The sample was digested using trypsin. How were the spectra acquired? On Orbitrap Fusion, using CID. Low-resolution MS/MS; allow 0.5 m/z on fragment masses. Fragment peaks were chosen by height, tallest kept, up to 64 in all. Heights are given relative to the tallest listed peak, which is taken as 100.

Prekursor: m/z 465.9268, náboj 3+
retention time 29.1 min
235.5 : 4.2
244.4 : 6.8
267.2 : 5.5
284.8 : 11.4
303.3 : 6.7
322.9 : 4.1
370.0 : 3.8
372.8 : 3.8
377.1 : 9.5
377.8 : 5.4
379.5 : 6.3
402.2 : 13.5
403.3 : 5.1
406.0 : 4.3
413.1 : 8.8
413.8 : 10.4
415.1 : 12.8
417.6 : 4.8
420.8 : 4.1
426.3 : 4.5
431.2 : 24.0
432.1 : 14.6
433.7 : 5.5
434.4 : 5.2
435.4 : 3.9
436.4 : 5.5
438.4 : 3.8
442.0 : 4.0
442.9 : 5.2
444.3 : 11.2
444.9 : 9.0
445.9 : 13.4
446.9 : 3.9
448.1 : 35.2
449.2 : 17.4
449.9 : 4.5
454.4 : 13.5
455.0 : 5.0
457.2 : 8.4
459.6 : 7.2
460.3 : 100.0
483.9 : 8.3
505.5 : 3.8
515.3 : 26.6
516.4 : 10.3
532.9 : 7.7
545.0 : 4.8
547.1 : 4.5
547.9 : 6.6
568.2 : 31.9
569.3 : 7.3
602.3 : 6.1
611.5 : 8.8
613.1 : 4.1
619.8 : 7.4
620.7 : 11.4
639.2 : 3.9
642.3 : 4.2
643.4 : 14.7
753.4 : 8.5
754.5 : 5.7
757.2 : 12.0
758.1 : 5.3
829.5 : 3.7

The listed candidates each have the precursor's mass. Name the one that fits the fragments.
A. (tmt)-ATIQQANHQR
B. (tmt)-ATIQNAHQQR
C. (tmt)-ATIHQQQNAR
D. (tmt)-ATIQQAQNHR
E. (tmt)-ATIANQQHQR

Candidate B, (tmt)-ATIQNAHQQR. How many b and y ions match? 9 for A, 14 for B, 7 for C, 8 for D and 9 for E.

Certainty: confident
Peak identities:
ion	m/z
y4²⁺	284.8
y6²⁺	377.1
b2	402.2
b2+i	403.3
b6²⁺	415.1
y3	431.2
b3	515.3
b3+i	516.4
y4	568.2
y4+i	569.3
b9²⁺	611.5
b4	643.4
y6	753.4